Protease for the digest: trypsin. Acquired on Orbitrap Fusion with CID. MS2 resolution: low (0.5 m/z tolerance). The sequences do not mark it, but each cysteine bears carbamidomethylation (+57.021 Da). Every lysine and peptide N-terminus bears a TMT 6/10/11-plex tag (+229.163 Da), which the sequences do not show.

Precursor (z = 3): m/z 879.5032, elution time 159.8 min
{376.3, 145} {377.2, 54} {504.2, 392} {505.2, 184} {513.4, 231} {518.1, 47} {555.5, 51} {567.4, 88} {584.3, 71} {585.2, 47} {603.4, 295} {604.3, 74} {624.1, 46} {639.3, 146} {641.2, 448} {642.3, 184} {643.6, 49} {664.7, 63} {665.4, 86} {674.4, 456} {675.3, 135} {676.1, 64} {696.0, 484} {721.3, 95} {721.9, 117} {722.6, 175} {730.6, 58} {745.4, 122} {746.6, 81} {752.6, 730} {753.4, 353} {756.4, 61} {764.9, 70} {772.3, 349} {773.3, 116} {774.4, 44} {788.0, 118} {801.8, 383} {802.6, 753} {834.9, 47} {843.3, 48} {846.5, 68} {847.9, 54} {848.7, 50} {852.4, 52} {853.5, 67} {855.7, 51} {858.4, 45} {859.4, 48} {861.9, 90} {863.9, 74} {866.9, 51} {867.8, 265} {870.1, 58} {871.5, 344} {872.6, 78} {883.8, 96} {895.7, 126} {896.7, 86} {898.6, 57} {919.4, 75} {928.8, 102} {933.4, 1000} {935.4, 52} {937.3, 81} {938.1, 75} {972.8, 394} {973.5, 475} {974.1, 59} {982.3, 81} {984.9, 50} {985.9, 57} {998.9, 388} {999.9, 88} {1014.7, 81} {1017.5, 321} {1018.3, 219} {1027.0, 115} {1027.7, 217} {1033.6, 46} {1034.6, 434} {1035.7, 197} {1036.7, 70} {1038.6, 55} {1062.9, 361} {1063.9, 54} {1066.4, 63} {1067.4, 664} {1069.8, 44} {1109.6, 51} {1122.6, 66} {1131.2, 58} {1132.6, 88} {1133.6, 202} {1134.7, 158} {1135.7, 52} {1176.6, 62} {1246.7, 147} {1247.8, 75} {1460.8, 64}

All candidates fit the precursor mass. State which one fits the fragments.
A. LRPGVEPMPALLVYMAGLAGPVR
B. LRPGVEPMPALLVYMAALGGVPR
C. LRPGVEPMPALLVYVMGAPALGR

C = LRPGVEPMPALLVYVMGAPALGR. The number of matched b and y ions is 19 for A, 19 for B and 26 for C.

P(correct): 99%
Assigned peaks: 513.4 is y5, 567.4 is y11^2 or y6-17, 584.3 is y6, 624.1 is y12^2, 639.3 is b10^2, 641.2 is y7, 642.3 is y7+i, 696.0 is b11^2, 752.6 is b5 or b12^2, 772.3 is y8, 773.3 is y8+i, 801.8 is b13^2, 871.5 is y9, 872.6 is y9+i, 883.8 is b14^2, 933.4 is b15^2, 998.9 is b16^2, 1027.0 is b17^2, 1034.6 is y10, 1035.7 is y10+i, 1062.9 is b18^2, 1069.8 is y21^2, 1109.6 is b8, 1133.6 is y11, 1134.7 is y11+i, 1246.7 is y12, 1247.8 is y12+i